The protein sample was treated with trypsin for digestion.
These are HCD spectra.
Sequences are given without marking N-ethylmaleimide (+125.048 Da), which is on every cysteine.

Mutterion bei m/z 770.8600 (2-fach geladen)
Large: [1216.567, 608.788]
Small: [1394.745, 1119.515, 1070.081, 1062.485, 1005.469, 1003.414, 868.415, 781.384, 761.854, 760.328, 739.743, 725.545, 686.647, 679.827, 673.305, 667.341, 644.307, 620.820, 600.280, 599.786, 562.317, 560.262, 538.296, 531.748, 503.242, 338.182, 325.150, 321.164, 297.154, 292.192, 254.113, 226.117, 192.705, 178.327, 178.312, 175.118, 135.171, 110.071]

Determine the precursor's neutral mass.
1539.705 Da [(m/z − 1.00728) × 2].

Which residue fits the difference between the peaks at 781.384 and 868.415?
The interval measures 87.031 and matches serine (S), residue mass 87.032.

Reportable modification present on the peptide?
Yes, the peptide carries cyclisation to pyroglutamate on the N-terminus.

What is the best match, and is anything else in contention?
(-17.03)-QAAAPGGHSNESLYR - 0.99

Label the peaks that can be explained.
110.071 Imm-H, 175.118 y1, 226.117 a3, 254.113 b3, 297.154 a4, 325.150 b4, 338.182 y2, 503.242 y8++, 531.748 y9++, 538.296 y4, 560.262 y10++, 599.786 y11-H2O++, 600.280 y11-NH3++, 608.788 y11++, 644.307 y12++, 667.341 y5, 673.305 b8, 679.827 y13++, 760.328 b9, 761.854 parent-H2O++, 781.384 y6, 868.415 y7, 1003.414 b11, 1005.469 y8, 1062.485 y9, 1119.515 y10, 1216.567 y11

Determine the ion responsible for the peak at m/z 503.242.
Assignment for m/z 503.242: y8++, i.e. the last 8 residues (HSNESLYR), charge 2+.

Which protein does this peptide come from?
Chromatin modification-related protein EAF3 (FGENESH: predicted gene_9.269, A0A0K3CK49, Rhodotorula toruloides), residues 659 to 673; it is shared, with other genes numbering 1.

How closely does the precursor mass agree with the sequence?
With a calculated m/z of 770.8606, the error comes to -0.8 ppm.

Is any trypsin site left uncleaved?
There are none.